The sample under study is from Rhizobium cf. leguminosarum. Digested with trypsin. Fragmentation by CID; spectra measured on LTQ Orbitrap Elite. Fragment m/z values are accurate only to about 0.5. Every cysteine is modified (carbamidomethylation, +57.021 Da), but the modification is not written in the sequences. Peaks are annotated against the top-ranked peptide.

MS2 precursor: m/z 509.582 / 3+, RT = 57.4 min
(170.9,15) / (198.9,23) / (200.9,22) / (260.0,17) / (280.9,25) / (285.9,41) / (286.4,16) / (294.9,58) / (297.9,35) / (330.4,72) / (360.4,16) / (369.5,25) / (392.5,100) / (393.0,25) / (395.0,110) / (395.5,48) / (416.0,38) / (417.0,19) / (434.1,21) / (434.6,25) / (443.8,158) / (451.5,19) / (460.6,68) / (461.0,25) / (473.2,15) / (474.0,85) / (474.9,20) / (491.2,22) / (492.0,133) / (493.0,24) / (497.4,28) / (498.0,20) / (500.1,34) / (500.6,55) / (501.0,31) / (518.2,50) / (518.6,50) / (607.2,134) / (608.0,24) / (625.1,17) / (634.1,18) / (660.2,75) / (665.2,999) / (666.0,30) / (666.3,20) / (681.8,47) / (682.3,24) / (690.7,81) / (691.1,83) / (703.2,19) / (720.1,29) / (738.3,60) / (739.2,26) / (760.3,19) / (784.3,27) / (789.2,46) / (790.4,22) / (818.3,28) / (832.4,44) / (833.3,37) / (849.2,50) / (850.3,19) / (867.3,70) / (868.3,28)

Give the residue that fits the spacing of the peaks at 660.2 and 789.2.
The observed gap, 129.0, agrees with the residue mass of glutamate (E), 129.0.

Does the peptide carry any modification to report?
Negative.

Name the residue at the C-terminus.
It is lysine (K).

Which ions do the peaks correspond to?
y5 607.2
y6 +M 738.3
y7 +E 867.3
y7++ 434.1
y9++ +PA 518.2
b5 492.0
b7 +PA 660.2
b8 +E 789.2
b8++ 395.0
b13++ 691.1
b5-H2O 474.0
b5-H2O iso1 474.9
b5 iso1 493.0
y5 iso1 608.0
y6 iso1 739.2
b8 iso1 790.4
y7 iso1 868.3

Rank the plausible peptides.
#1 HIGPSPAEMTDMLK - 99%

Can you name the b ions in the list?
b5, b7, b8 and b13.

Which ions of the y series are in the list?
y5, y6, y7 and y9.

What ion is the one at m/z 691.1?
m/z 691.1: b13++, the first 13 residues (HIGPSPAEMTDML), charge 2+.

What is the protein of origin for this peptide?
Glycine dehydrogenase (decarboxylating) (gcvP, B5ZQP8, Rhizobium leguminosarum), residues 22 to 35; the same sequence is also encoded elsewhere (other genes: 1).